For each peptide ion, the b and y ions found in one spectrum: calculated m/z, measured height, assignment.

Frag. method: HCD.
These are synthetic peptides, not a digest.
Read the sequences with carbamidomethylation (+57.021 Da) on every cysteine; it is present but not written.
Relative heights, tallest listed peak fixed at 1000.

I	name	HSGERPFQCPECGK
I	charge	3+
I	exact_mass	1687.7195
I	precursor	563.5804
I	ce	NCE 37
# m/z,Abundance,Annotation
147.113,522,y1
204.134,796,y2
225.098,593,b2
284.135,35,b5++
364.165,1000,y3
406.196,44,b7++
411.162,48,b4
470.225,279,b8++
493.208,132,y4
550.241,765,b9++
567.263,61,b5
590.260,612,y5
598.767,36,b10++
639.790,57,y10++
663.288,321,b11++
732.822,626,y12++
750.291,229,y6
776.338,652,y13++
811.385,68,b7
878.349,46,y7
939.443,108,b8
1099.474,62,b9
1122.471,104,y9

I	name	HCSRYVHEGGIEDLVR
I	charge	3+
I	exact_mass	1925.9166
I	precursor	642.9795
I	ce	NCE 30
# m/z,Abundance,Annotation
175.119,283,y1
298.097,175,b2
387.271,253,y3
470.714,484,b7++
502.298,68,y4
535.235,461,b8++
562.788,189,y10++
563.746,201,b9++
592.257,57,b10++
631.341,168,y5
648.799,61,b11++
744.425,44,y6
770.833,437,b13++
801.446,66,y7
803.362,229,b6
815.421,473,y14++
827.376,50,b14++
858.468,592,y8
895.436,1000,y15++
987.511,321,y9

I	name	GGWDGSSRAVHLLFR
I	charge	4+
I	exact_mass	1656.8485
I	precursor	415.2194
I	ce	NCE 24
# m/z,Abundance,Annotation
115.050,65,b2
175.119,15,y1
274.681,14,y4++
301.130,28,b3
322.187,33,y2
343.211,40,y5++
366.889,6,y9+++
395.900,17,y10+++
414.907,436,y11+++
416.156,12,b4
435.271,81,y3
453.249,1000,y12+++
506.314,6,y8++
515.276,270,y13+++
534.283,27,y14+++
548.355,75,y4
549.830,18,y9++
593.346,25,y10++
621.857,116,y11++
679.370,116,y12++
685.414,12,y5